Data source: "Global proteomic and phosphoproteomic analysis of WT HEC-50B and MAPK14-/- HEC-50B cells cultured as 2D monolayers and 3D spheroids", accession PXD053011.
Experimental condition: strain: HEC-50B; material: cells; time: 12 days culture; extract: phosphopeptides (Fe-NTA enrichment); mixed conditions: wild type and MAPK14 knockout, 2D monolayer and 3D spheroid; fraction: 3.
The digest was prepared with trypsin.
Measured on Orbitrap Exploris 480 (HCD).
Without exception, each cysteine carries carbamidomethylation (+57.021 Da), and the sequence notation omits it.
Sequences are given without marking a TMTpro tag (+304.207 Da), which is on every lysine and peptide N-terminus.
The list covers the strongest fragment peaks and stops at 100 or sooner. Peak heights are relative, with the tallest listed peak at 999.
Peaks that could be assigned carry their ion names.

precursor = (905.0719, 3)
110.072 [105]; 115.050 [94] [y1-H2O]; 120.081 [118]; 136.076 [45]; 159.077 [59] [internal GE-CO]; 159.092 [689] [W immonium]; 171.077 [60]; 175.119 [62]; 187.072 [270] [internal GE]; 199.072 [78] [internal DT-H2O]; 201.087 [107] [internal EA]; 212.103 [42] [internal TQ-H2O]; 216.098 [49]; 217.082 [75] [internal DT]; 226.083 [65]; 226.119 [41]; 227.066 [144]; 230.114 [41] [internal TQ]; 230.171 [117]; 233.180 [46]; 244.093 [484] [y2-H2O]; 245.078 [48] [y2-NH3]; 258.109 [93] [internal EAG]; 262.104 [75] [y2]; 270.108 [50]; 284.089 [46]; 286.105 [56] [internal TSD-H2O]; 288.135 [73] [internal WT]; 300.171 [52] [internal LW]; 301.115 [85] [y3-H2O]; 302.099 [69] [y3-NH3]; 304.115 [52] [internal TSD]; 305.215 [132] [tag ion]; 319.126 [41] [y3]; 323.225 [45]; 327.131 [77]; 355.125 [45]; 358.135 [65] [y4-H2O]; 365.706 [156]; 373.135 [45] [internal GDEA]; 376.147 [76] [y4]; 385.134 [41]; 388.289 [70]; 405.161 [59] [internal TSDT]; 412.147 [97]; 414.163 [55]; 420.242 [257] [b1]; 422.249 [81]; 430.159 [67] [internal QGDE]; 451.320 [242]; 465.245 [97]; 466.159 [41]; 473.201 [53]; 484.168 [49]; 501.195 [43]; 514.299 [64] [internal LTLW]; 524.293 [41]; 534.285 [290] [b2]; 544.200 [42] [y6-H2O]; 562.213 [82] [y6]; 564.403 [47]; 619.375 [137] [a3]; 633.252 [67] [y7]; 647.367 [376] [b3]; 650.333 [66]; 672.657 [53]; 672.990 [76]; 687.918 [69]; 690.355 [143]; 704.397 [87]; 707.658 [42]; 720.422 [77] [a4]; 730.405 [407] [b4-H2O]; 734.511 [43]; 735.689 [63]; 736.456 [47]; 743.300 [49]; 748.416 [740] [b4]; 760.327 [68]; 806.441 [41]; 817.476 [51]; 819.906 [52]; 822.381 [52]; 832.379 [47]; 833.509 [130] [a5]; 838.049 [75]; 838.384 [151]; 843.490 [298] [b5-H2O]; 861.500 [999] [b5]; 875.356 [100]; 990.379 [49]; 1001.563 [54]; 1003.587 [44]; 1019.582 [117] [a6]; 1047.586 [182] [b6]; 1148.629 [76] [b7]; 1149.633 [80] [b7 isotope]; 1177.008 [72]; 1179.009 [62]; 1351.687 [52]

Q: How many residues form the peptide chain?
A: Length: 23 residues.

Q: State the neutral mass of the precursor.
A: 2712.194 Da, i.e. (m/z − 1.00728) × 3.

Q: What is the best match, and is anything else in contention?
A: DNLTLWTSDTQGDEAEAGEGGEN (99%)

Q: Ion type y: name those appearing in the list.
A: y2, y3, y4, y6 and y7.

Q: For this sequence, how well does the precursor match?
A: The m/z calculates to 905.0726, so the error is -0.8 ppm.

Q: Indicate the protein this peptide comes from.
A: 14-3-3 protein zeta/delta (YWHAZ, P63104), residues 223 to 245.

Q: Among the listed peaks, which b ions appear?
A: b1, b2, b3, b4, b5, b6 and b7.